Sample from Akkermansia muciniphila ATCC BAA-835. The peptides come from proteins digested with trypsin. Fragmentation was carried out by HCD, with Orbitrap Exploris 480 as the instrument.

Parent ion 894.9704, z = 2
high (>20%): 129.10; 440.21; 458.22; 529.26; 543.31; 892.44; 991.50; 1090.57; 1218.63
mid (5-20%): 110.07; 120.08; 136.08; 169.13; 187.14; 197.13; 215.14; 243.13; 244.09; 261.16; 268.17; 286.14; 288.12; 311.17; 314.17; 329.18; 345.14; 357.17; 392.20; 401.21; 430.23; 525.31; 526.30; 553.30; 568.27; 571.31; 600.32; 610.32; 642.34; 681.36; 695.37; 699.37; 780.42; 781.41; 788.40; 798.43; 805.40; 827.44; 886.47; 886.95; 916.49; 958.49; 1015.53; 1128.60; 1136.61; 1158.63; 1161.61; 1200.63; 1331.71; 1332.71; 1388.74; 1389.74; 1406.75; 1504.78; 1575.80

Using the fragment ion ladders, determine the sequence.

The neutral mass is 1787.926 Da for the 2+ precursor at m/z 894.9704.

y series (read from the C-terminus; start 19.018, water plus a proton):
y? 261.16: +242.14 = a mass that would fit E + L/I, or K + N
y? 392.20: +131.04 = M
y? 529.26: +137.06 = H
y? 642.34: +113.08 = L/I
y? 805.40: +163.06 = Y
y? 892.44: +87.04 = S
y? 991.50: +99.06 = V
y? 1090.57: +99.07 = V
y? 1161.61: +71.04 = A
y? 1218.63: +57.02 = G
y? 1331.71: +113.08 = L/I
y? 1388.74: +57.03 = G
From the last y ion to the intact peptide (MH+): 400.19 = a gap, left open

b series, reading in from the N-terminus, initial value a proton (1.007):
b2 215.14: +214.13 = a mass that would fit L/I + T
b? 401.21: +186.07 = a mass that would fit W, or A + D, or E + G
b? 458.22: +57.01 = G
b? 571.31: +113.09 = L/I
b? 699.37: +128.06 = a mass that would fit Q, or A + G
b? 798.43: +99.06 = V

Result: (214.13 Da)(186.07 Da)GLGAVVSYLHM(242.14 Da), incomplete where a mass is shown. Any L could be I.

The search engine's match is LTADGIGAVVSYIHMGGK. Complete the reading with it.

The gap of 214.13 is LT, calculated 214.132.
The gap of 186.07 is AD, calculated 186.064.
The gap of 242.14 is GGK, calculated 242.138.
Calculated mass 1787.924 Da; observed 1787.926 Da.

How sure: 0.99
Peak assignments:
110.07	immonium H
129.10	y(1)-18
136.08	immonium Y
187.14	a(2)
197.13	b(2)-18
215.14	b(2)
244.09	internal ADG
261.16	y(3)
268.17	b(3)-18
286.14	internal DGI
288.12	internal TAD
345.14	internal TADG
357.17	internal ADGI
392.20	y(4)
401.21	b(4)
430.23	a(5)
440.21	b(5)-18
458.22	b(5)
529.26	y(5)
543.31	a(6)
553.30	b(6)-18
571.31	b(6)
610.32	b(7)-18
642.34	y(6)
681.36	b(8)-18
699.37	b(8)
780.42	b(9)-18
798.43	b(9)
805.40	y(7)
892.44	y(8)
991.50	y(9)
1090.57	y(10)
1161.61	y(11)
1200.63	y(12)-18
1218.63	y(12)
1331.71	y(13)
1332.71	y(13) isotope
1388.74	y(14)
1389.74	y(14) isotope